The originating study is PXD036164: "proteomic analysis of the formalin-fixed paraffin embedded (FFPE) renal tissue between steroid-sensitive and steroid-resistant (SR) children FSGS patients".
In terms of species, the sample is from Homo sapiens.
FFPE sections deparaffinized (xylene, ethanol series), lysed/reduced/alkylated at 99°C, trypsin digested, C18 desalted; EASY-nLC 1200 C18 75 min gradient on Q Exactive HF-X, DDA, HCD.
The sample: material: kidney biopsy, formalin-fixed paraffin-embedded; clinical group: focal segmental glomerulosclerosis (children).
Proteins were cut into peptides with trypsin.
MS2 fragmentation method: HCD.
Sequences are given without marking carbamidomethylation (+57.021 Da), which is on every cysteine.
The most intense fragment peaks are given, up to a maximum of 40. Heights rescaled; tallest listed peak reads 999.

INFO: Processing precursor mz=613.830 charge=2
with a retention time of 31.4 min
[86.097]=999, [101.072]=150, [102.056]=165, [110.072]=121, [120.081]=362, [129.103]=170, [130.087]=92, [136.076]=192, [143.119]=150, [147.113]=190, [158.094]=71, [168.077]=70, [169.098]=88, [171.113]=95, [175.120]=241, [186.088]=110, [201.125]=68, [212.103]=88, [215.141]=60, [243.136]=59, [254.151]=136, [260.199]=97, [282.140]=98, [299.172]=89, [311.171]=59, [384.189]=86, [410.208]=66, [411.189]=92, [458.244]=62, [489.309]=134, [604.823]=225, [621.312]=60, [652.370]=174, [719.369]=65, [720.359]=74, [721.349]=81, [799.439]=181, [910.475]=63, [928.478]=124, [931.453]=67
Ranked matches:
1. QGIQ(+0.98)FYTQLK 0.99
Molecular formula: C57H87N13O17
Calculated monoisotopic mass: 1225.6343 Da
Matched intensity: 72%
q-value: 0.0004
Source protein: Methylmalonate-semialdehyde/malonate-semialdehyde dehydrogenase [acylating], mitochondrial (ALDH6A1, Q02252)
Protein positions: 501-510
Measured neutral mass: 1225.645 Da
Order not fixed by the main ion series: Q1-G2, T7-Q8
Fragment assignments: 86.097: immonium L/I | 101.072: a1 | 120.081: immonium F | 129.103: y1-H2O | 130.087: y1-NH3 | 136.076: immonium Y | 143.119: int(GI-CO) | 147.113: y1 | 158.094: a2 | 168.077: b2-H2O | 171.113: int(GI) | 186.088: b2 | 215.141: int(IQ(+0.98)-CO) | 243.136: int(IQ(+0.98)) | 260.199: y2 | 299.172: b3 | 410.208: b4-H2O | 411.189: b4-NH3 | 489.309: y4 | 604.823: p-H2O^2 | 652.370: y5 | 799.439: y6 | 910.475: y7-H2O | 928.478: y7